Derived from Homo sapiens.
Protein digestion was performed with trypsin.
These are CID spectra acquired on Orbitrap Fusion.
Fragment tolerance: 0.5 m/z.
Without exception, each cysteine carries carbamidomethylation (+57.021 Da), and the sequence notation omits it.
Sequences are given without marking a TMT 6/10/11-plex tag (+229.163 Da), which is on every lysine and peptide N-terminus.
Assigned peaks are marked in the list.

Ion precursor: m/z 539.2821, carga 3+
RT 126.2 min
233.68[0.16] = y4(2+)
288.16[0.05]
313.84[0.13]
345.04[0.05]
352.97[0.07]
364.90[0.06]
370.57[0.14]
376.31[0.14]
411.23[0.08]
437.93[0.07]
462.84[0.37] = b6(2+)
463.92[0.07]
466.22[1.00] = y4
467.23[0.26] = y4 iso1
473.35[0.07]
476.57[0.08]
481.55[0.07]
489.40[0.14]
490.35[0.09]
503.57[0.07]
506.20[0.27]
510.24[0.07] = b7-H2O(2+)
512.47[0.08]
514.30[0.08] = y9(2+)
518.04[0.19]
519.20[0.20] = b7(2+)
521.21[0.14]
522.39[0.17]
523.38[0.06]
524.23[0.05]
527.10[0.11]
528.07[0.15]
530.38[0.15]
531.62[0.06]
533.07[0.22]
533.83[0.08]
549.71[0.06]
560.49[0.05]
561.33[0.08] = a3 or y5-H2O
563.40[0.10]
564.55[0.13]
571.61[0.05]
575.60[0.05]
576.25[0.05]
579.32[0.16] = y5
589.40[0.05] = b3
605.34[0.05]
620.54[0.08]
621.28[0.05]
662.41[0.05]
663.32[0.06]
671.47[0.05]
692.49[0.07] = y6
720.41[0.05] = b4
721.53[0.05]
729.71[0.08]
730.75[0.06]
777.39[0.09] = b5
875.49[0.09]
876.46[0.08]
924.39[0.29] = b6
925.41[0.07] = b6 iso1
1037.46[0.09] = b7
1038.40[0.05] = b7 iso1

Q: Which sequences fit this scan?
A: LMDMGM(+15.99)LLPGHR [85%]; alternatively LM(+15.99)DMGMLLPGHR [10%]